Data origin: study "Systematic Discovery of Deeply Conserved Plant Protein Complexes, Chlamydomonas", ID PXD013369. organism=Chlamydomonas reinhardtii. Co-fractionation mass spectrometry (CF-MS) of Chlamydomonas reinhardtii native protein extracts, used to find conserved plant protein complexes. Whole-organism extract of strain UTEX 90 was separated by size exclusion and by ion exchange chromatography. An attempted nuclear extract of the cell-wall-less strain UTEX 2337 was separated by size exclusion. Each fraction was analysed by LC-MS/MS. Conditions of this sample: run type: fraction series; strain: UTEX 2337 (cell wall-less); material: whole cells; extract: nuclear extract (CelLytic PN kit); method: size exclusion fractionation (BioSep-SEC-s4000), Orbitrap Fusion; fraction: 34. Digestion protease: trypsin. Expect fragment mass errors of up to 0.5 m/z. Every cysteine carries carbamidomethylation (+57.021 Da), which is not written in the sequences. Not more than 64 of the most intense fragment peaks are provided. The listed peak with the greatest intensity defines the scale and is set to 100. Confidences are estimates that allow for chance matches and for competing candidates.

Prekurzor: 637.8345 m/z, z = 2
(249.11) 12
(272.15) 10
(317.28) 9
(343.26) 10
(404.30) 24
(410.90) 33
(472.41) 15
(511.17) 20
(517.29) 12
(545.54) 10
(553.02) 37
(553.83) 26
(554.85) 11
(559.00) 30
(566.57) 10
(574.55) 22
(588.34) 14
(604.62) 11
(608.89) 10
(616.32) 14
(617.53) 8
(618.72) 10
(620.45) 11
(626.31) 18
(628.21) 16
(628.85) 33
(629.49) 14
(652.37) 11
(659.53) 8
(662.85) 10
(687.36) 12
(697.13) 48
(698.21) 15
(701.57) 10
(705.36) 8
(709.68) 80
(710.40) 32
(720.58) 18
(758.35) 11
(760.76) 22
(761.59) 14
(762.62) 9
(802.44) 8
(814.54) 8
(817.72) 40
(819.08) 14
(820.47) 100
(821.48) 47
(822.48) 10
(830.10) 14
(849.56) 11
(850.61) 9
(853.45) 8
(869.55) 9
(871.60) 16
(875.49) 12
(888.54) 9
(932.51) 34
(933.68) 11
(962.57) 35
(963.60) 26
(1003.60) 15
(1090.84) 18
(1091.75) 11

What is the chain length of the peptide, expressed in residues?
14 residues in total.

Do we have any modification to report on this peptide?
Nope.

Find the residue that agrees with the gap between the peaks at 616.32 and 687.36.
That is a gap of 71.04, so it matches alanine (A) (residue mass 71.04).

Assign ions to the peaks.
y3+ +AAR 317.28; y4+ +S 404.30; y5+ +I 517.29; y6+ +A 588.34; y7+ +A 659.53; y9+ +DT 875.49; y10+ +G 932.51; y11+ +A 1003.60; y12++ +L 559.00; b3+ +SAL 272.15; b4+ +A 343.26; b7+ +GDT 616.32; b8+ +A 687.36; b9+ +A 758.35; b10+ +I 871.60; b10-H2O+ 853.45; precursor-H2O++ 628.85; y10+ 13C 933.68

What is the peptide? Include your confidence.
1. SALAGDTAAISAAR: very high, 99%